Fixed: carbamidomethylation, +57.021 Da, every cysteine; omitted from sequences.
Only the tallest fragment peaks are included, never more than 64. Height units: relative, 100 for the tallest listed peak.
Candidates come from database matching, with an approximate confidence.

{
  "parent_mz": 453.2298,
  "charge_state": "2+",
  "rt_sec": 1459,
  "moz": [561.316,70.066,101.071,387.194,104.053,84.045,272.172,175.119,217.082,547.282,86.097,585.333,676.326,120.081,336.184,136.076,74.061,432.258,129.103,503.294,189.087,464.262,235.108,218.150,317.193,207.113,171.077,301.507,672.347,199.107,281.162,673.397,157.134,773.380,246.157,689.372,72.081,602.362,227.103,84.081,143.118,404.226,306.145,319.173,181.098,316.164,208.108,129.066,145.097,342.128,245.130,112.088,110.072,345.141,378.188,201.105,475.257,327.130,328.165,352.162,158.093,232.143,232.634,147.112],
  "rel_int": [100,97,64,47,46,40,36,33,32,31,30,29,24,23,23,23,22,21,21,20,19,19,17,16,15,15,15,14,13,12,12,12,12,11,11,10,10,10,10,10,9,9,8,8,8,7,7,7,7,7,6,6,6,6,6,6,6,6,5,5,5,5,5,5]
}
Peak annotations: 175.119: y1, 246.157: y2, 317.193: y3, 464.262: y4, 232.634: y4^2+, 561.316: y5, 281.162: y5^2+, 689.372: y6, 217.082: b2, 345.141: b3, 158.093: y1-NH3, 672.347: y6-NH3, 327.130: b3-H2O, 74.061: a1, 189.087: a2, 316.164: PFA internal, 70.066: imm(P), 84.045: imm(Q-NH3), 101.071: imm(Q), 112.088: imm(R-NH3), 120.081: imm(F)
Suggested sequence: TDQPFAAR - 99%
Error: +5.3 ppm
Cleavages seen: 6 of 7
Observed mass: 904.445 Da

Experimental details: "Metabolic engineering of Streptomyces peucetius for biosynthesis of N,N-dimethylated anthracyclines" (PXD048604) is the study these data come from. The sample derives from Streptomyces peucetius subsp. caesius. The digesting enzyme was trypsin. MS2 spectra: HCD, acquired on Q Exactive HF.